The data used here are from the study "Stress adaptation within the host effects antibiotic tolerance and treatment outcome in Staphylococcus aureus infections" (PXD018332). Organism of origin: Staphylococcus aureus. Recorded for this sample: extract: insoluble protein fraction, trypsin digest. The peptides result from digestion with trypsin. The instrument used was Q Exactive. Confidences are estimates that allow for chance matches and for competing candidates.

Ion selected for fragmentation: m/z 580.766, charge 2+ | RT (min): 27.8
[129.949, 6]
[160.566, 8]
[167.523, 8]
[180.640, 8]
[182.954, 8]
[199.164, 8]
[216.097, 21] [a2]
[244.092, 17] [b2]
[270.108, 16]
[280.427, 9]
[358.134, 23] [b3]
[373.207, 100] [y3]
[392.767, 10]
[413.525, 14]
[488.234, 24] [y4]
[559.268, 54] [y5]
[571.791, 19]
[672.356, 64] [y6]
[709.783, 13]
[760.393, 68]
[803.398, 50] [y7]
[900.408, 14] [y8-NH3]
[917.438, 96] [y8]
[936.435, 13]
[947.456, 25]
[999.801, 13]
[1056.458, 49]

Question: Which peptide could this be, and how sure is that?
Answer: NENMLADPEK
Certainty: very high

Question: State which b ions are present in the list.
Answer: b2 and b3.

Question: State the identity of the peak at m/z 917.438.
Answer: The m/z 917.438 peak is y8, meaning the last 8 residues (NMLADPEK), charge 1+.

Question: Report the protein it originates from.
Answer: Leucine--tRNA ligase (leuS, P67512), residues 508 to 517.

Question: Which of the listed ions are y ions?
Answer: y3, y4, y5, y6, y7 and y8.